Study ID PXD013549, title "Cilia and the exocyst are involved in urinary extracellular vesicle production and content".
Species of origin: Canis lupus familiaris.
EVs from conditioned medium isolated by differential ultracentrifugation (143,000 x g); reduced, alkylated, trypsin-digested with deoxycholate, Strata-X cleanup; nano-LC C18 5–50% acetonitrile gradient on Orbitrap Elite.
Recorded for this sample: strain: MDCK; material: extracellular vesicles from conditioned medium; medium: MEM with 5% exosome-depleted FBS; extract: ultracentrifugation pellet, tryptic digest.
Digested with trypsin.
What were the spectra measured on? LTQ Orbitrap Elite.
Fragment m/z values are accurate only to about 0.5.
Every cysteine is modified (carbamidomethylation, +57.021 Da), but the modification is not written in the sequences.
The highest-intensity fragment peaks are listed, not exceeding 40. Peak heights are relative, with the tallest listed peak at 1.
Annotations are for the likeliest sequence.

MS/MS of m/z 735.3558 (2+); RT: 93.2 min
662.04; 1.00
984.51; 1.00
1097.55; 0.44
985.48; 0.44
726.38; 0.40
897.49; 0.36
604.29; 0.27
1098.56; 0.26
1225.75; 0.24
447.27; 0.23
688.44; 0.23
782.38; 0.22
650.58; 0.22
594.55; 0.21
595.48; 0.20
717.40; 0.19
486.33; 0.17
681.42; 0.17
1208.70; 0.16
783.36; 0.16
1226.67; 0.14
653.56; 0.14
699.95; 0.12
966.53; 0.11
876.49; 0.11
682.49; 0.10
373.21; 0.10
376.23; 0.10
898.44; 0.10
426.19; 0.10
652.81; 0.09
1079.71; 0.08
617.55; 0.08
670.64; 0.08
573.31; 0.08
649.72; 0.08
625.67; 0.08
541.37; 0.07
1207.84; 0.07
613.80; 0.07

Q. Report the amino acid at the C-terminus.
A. That is arginine (R).

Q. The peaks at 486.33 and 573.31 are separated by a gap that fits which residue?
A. Observed 86.98, residue mass 87.03, matched to serine (S).

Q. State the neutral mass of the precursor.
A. It comes to 1468.697 Da, via (m/z − 1.00728) × 2.

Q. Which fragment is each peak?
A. 376.23 [y3 +NSR], 447.27 [y4 +A], 594.55 [y5 +F], 681.42 [y6 +S], 782.38 [y7 +T], 897.49 [y8 +D], 984.51 [y9 +S], 1097.55 [y10 +L], 1225.75 [y11 +Q], 662.04 [y12++ +P], 373.21 [b3 +FPQ], 486.33 [b4 +L], 573.31 [b5 +S], 688.44 [b6 +D], 876.49 [b8 +TS], 1208.70 [b11 +FAN], 966.53 [y9-H2O], 1207.84 [y11-H2O], 726.38 [parent-H2O++], 682.49 [y6 13C], 898.44 [y8 13C], 985.48 [y9 13C], 1098.56 [y10 13C], 1226.67 [y11 13C]

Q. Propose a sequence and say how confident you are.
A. FPQLSDTSFANSR
Probability correct: 0.99